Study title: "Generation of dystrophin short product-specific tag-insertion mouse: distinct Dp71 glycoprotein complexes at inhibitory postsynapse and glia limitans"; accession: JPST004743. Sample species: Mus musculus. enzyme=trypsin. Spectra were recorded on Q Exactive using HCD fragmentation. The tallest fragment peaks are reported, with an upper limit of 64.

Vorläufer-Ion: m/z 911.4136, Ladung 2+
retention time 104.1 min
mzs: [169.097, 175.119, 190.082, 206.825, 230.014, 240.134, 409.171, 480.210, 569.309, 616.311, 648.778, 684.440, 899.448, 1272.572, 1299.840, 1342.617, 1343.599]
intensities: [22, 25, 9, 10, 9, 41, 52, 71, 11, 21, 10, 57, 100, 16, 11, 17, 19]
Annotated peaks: {"y1": 175.119, "y5": 616.311, "y7": 899.448, "y12": 1342.617, "b4": 409.171, "b5": 480.210, "internal AP": 169.097, "internal APA": 240.134}
Best hit: [Gln->pyro-Glu]-QEAPAAGGEEPWGQQQR
ID confidence: 0.85
Modifications: cyclisation to pyroglutamate on the N-terminus | Chemical formula: C77H112N24O28 | Theoretical neutral mass: 1820.8078 Da | Precursor mass error: +2.7 ppm | Share of listed intensity explained: 70% | Bonds covered: 5 of 16 | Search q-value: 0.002 | Residues the ladder does not order: Q1-P4, A6-E10, P11-W12, G13-Q16